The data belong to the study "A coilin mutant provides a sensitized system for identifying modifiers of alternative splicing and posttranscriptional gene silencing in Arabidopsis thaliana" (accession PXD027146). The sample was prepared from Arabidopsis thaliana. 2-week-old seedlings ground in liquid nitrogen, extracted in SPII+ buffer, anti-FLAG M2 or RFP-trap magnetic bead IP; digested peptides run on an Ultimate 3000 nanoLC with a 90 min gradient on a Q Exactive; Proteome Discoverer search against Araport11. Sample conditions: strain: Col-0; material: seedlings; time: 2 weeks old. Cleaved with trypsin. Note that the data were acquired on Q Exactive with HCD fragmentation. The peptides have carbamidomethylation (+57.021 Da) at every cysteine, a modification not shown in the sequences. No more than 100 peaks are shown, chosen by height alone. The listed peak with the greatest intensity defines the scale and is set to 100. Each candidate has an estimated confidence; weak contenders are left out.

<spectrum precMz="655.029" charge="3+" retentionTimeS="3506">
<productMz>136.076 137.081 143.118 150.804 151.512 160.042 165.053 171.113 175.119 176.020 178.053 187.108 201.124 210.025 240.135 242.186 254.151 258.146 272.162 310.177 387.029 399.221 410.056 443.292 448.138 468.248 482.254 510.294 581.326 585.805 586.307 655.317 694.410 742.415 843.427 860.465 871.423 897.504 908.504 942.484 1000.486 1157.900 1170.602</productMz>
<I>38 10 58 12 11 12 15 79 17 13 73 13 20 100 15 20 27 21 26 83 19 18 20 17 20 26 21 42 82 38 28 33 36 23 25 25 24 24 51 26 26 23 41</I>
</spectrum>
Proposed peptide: VAEEKLGSQLDVLASIKY (0.90)
Mods: none; Calculated monoisotopic mass: 1962.0674 Da; Bond coverage: 8 of 17; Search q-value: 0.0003; Stretches of unproven order: V1-A2, E3-Q9, S15-I16, K17-Y18
Identified fragments: 136.076 = imm(Y), 137.081 = imm(Y) isotope, 143.118 = a2, 171.113 = b2, 201.124 = SI internal, 240.135 = EK-H2O internal, 242.186 = KL internal, 258.146 = EK internal, 272.162 = a3, 310.177 = y2, 399.221 = DVLA internal, 510.294 = y4, 581.326 = y5, 585.805 = b11++, 586.307 = b11++ isotope, 694.410 = y6, 908.504 = y8, 942.484 = b9, 1170.602 = b11